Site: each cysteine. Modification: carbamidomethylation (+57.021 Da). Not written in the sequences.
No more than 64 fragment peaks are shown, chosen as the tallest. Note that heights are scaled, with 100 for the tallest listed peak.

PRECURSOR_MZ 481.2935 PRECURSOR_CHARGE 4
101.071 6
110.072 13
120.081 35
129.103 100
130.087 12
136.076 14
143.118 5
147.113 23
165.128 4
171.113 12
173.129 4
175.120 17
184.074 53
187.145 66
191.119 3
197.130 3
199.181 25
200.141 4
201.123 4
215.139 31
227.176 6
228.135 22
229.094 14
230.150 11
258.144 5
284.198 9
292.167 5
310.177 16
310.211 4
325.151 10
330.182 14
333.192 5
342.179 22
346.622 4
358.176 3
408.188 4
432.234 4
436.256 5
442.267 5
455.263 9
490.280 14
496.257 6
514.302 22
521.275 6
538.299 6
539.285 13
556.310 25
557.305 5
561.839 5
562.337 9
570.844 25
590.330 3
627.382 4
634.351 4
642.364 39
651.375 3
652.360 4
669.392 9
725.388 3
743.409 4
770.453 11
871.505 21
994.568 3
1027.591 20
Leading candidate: TIINNLIIGVTKGFKYK
Conf.: secure
Modified residues: none
Calculated monoisotopic mass: 1921.1401 Da
Intensity explained: 78%
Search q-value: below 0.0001
Source protein: 60S ribosomal protein L9 (NCU02744, Q7SGA6)
Position in protein: 73-89
Fragment matches:
147.113 y1
310.177 y2
642.364 y5
770.453 y6
871.505 y7
436.256 y7++
1027.591 y9
514.302 y9++
570.844 y10++
627.382 y11++
215.139 b2
442.267 b4
556.310 b5
669.392 b6
129.103 y1-H2O
130.087 y1-NH3
292.167 y2-H2O
561.839 y10-H2O++
197.130 b2-H2O
310.211 b3-H2O
538.299 b5-H2O
539.285 b5-NH3
187.145 a2
143.118 int IG-CO
171.113 int IG
173.129 int VT-CO
199.181 int II-CO
200.141 int IN-CO
201.123 int VT
227.176 int II
228.135 int IN
229.094 int NN
230.150 int TK
258.144 int GVT
284.198 int IIG
333.192 int KGF
342.179 int INN
455.263 int IINN
496.257 int GFKY
120.081 imm. F
136.076 imm. Y

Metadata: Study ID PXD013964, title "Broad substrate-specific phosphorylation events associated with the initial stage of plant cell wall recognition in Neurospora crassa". The sample under study is from Neurospora crassa. Conditions of this sample: strain: FGSC 2489; genotype: wild type; medium: Vogel's salts, pre-grown on 2% sucrose; treatment: cellobiose; dose: 0.5%; time: 2 minute. Protease used: trypsin. Note that the instrument was Q Exactive.